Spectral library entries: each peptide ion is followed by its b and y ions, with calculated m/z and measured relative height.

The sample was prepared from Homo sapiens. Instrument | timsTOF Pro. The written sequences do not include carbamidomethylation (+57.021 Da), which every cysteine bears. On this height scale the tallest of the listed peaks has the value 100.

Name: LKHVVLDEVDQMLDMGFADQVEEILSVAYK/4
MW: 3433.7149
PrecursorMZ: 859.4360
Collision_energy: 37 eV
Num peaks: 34
310.176 5 y2
379.245 41 b3
403.250 51 b7²⁺
480.282 52 y4
517.306 42 b9²⁺
567.314 52 y5
575.821 76 y10²⁺
577.382 42 b5
638.848 93 b11²⁺
680.398 51 y6
704.369 100 b12²⁺
732.883 35 y13²⁺
760.911 45 b13²⁺
793.482 39 y7
805.493 40 b7
818.424 48 b14²⁺
883.944 33 b15²⁺
900.448 27 y16²⁺
912.455 38 b16²⁺
922.524 31 y8
985.989 41 b17²⁺
1021.508 46 b18²⁺
1033.604 21 b9
1051.567 39 y9
1079.021 32 b19²⁺
1080.024 39 y19²⁺
1143.051 55 b20²⁺
1144.053 25 y20²⁺
1148.631 12 b10
1150.635 29 y10
1192.585 40 b21²⁺
1257.106 67 b22²⁺
1276.690 22 b11
1278.694 13 y11

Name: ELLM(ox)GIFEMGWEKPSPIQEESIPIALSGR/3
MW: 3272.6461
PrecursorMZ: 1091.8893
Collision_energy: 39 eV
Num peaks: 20
503.294 62 y5
650.349 100 y12²⁺
673.359 55 b6
713.430 72 y7
820.427 43 b7
839.404 30 b14²⁺
847.460 64 y16²⁺
911.507 45 y17²⁺
913.547 37 y9
931.447 13 b16²⁺
987.989 55 b17²⁺
1042.589 35 y10
1069.068 55 y19²⁺
1080.510 43 b9
1097.579 45 y20²⁺
1171.632 30 y11
1181.061 49 b20²⁺
1281.119 38 b22²⁺
1301.155 34 y23²⁺
1386.207 67 y25²⁺

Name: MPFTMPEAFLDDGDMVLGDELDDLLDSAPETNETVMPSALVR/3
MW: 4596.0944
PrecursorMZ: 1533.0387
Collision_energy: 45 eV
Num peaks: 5
608.257 46 b5
642.393 100 y6
773.434 73 y7
1052.458 68 b9
1515.736 6 y28²⁺

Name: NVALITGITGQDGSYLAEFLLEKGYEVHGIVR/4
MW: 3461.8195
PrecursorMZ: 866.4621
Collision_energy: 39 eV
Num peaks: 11
398.240 100 b4
511.324 39 b5
581.352 38 y5
669.393 33 b7
782.477 43 b8
930.504 63 y16²⁺
1029.548 21 y9
1112.094 98 y19²⁺
1140.605 9 y20²⁺
1198.118 72 y21²⁺
1290.658 43 y23²⁺

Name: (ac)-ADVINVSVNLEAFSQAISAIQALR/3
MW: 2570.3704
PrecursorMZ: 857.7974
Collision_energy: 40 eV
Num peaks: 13
229.082 100 b2
328.150 26 b3
441.234 54 b4
555.277 58 b5
600.383 78 y5
654.346 83 b6
671.420 52 y6
758.452 85 y7
871.536 48 y8
942.573 59 y9
1066.079 48 y20²⁺
1067.573 41 b10
1157.664 38 y11

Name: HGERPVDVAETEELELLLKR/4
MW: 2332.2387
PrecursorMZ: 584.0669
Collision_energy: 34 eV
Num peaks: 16
396.193 75 b7²⁺
416.298 41 y3
445.728 57 b8²⁺
481.246 100 b9²⁺
529.382 73 y4
545.767 79 b10²⁺
596.291 84 b11²⁺
642.466 52 y5
725.334 27 b13²⁺
771.509 52 y6
791.379 42 b7
884.593 36 y7
890.448 5 b8
961.485 21 b9
1013.635 32 y8
1142.678 34 y9

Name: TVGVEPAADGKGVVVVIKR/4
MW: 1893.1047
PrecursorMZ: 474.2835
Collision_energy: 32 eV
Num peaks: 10
416.298 49 y3
515.366 47 y4
591.312 14 b13²⁺
614.435 42 y5
656.409 51 y13²⁺
704.935 100 y14²⁺
713.503 68 y6
812.572 57 y7
869.593 50 y8
997.688 6 y9

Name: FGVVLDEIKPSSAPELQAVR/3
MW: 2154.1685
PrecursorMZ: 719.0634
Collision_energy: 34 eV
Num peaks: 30
205.097 31 b2
304.166 100 b3
358.208 43 y6²⁺
403.234 46 b4
406.735 76 y7²⁺
473.283 14 y4
516.318 52 b5
577.812 45 y11²⁺
586.367 54 y5
631.345 35 b6
641.859 53 y12²⁺
672.364 41 b13²⁺
698.401 83 y13²⁺
715.410 31 y6
760.388 29 b7
762.923 30 y14²⁺
812.462 52 y7
820.436 76 y15²⁺
873.472 44 b8
876.978 59 y16²⁺
883.500 27 y8
926.512 35 y17²⁺
941.501 4 b18²⁺
970.532 47 y9
976.047 33 y18²⁺
1004.557 45 y19²⁺
1057.564 18 y10
1154.616 19 y11
1185.651 28 b11
1282.711 21 y12

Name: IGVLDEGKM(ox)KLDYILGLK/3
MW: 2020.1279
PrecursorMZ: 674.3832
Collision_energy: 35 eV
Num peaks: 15
270.181 49 b3
430.302 76 y4
600.836 98 b11²⁺
605.349 90 y10²⁺
669.397 74 y11²⁺
706.450 49 y6
762.429 71 y13²⁺
796.424 100 b14²⁺
819.942 98 y14²⁺
821.477 66 y7
876.484 69 y15²⁺
926.018 45 y16²⁺
934.561 40 y8
954.529 79 y17²⁺
1062.656 46 y9

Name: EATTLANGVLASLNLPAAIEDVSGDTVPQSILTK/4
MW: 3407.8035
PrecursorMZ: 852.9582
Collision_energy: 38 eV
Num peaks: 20
248.160 26 y2
361.245 37 y3
393.740 76 y7²⁺
474.329 37 y4
516.266 20 b5
561.361 31 y5
587.304 29 b6
689.419 4 y6
786.472 100 y7
857.436 52 b9
885.540 17 y8
970.520 29 b10
971.012 32 y19²⁺
986.588 11 y9
1027.554 37 y20²⁺
1101.615 10 y10
1128.589 22 b12
1141.118 38 y22²⁺
1158.636 36 y11
1245.668 35 y12

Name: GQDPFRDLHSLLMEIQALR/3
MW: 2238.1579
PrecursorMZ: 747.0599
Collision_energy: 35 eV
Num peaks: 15
301.114 69 b3
487.299 59 y4
533.757 100 b9²⁺
577.273 63 b10²⁺
600.383 97 y5
633.815 69 b11²⁺
655.866 25 y11²⁺
690.357 59 b12²⁺
816.363 51 b7
820.398 67 b14²⁺
860.466 54 y7
929.448 19 b8
973.550 32 y8
1086.634 47 y9
1173.666 66 y10

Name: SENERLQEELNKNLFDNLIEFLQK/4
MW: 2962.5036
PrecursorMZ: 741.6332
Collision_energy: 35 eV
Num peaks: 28
217.082 62 b2
275.171 70 y2
308.638 57 b5²⁺
331.125 52 b3
389.229 79 y6²⁺
429.209 62 b7²⁺
493.731 93 b8²⁺
535.324 80 y4
558.252 52 b9²⁺
614.794 37 b10²⁺
616.269 48 b5
664.366 100 y5
729.353 47 b6
777.451 75 y6
792.884 55 b13²⁺
849.426 62 b14²⁺
857.411 48 b7
890.535 35 y7
922.961 69 b15²⁺
925.015 46 y15²⁺
980.474 44 b16²⁺
986.454 33 b8
1004.578 28 y8
1037.495 54 b17²⁺
1094.037 82 b18²⁺
1115.496 28 b9
1119.604 23 y9
1228.580 19 b10